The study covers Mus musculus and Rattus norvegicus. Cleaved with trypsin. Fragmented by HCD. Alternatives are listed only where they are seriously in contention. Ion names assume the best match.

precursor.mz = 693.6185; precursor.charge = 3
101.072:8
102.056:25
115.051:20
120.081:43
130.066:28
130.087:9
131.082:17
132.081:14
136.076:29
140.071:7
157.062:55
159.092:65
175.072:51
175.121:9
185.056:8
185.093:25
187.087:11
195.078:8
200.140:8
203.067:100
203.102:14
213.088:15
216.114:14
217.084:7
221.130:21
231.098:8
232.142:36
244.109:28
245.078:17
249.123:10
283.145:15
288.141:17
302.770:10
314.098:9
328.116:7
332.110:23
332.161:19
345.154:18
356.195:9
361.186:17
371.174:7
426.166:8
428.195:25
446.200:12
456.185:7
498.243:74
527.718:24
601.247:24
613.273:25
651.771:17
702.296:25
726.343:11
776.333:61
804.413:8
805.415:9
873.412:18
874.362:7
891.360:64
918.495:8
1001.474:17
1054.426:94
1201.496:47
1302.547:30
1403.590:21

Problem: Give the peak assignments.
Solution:
y1 175.12
y2 232.14
y3 361.19
y4 498.24
y5 613.27
y6 776.33
y7 891.36
y8 1054.43
y8 2+ 527.72
y9 1201.50
y9 2+ 601.25
y10 1302.55
y10 2+ 651.77
y11 1403.59
y11 2+ 702.30
y14 2+ 874.36
b2 203.07
b3 332.11
b2-H2O 185.06
b3-H2O 314.10
a2 175.07
int TT-H2O 185.09
int TT 203.10
int ET-H2O 213.09
int GW-CO 216.11
int DE-CO 217.08
int TF-CO 221.13
int ET 231.10
int GW 244.11
int DE 245.08
int TF 249.12
int TGW 345.15
int FYD 426.17
immonium E 102.06
immonium F 120.08
immonium Y 136.08
immonium W 159.09

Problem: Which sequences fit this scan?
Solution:
* SDETGWTTFYDYDHEGR (prob. 0.99)
Apparently also in the isolation window: VGMVQFSTSEFR (2+, m/z 694.34): b3 288.14, y6 726.34, y7 873.41, y8 1001.47